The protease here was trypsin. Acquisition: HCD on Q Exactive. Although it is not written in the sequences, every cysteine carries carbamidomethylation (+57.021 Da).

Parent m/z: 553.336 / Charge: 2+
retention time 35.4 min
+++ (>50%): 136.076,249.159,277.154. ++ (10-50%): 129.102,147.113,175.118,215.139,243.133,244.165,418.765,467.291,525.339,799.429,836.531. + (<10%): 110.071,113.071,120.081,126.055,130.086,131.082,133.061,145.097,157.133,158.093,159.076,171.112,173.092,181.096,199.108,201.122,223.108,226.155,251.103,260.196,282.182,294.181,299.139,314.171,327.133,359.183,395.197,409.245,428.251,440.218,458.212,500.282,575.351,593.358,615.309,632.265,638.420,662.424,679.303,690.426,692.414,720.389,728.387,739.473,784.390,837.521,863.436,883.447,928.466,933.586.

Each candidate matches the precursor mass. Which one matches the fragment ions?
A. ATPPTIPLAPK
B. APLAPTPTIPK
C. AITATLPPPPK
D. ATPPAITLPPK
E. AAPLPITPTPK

A (ATPPTIPLAPK). Totals of matched b and y ions: 10 for A, 3 for B, 2 for C, 8 for D and 2 for E.

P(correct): 0.99
Annotated peaks:
129.102  y1-H2O
130.086  y1-NH3
145.097  a2
147.113  y1
173.092  b2
226.155  y2-H2O
244.165  y2
282.182  PLA internal
409.245  PPTI internal
418.765  y8 2+
467.291  y9 2+
525.339  y5
638.420  y6
739.473  y7
836.531  y8
933.586  y9